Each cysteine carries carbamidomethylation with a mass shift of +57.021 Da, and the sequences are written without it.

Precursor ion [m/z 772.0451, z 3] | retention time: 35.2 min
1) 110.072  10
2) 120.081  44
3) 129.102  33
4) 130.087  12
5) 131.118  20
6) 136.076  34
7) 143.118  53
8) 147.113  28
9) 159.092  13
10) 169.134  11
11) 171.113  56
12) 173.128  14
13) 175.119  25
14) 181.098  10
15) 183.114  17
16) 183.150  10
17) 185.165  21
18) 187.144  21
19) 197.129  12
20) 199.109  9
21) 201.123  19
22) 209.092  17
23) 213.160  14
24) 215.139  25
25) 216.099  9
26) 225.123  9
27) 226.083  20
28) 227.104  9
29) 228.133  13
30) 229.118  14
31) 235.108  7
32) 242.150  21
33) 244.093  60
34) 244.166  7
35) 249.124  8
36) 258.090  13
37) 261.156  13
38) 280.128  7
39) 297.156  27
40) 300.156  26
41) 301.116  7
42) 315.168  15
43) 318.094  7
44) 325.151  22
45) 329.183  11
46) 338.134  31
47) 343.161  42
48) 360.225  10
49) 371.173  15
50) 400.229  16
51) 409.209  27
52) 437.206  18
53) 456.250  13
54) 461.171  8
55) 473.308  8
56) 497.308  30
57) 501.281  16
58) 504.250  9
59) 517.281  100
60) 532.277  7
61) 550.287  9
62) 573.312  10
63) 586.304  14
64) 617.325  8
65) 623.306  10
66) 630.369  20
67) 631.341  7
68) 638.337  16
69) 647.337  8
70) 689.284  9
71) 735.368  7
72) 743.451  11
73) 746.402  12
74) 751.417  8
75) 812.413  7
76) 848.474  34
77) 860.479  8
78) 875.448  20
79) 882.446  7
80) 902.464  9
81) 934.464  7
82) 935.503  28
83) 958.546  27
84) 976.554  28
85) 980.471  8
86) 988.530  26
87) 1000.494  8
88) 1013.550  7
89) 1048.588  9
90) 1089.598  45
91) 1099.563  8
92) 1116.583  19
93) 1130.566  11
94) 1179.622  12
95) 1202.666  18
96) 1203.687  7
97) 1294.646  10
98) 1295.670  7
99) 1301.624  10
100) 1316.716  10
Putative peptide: GLEFPM(+15.99)TDLDMLSPIHTPQR - confident
Modified residues: oxidation on M6
Calculated mass: 2313.1133 Da
Precursor mass error: +0.1 ppm
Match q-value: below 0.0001
Measured neutral mass: 2313.113 Da
Stretches of unproven order: G1-L2, P5-M6, T7-L9, P18-Q19
Fragment assignments: 175.119 (y1), 400.229 (y3), 501.281 (y4), 638.337 (y5), 751.417 (y6), 848.474 (y7), 935.503 (y8), 1048.588 (y9), 1179.622 (y10), 1294.646 (y11), 812.413 (y14²⁺), 934.464 (y16²⁺), 171.113 (b2), 300.156 (b3), 143.118 (a2), 461.171 (internal-PM(+15.99)TD), 689.284 (internal-PM(+15.99)TDLD), 110.072 (immonium H), 120.081 (immonium F)
Probable second peptide in the scan: INSLQLEVEELTR (2+), giving 228.133 (b2), 315.168 (b3), 647.337 (y5), 746.402 (y6), 875.448 (y7), 988.530 (y8), 1116.583 (y9)

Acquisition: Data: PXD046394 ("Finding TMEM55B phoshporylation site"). The sample material stems from Homo sapiens. Sample details: strain: U2OS; material: cells; genotype: TMEM55B wild type-GFP expression (adenovirus); treatment: sodium arsenite; dose: 300 µM; time: 2 h; extract: GFP pull-down, gel band, chymotrypsin digest. Tandem mass spectra were obtained on Orbitrap Fusion Lumos by means of HCD fragmentation.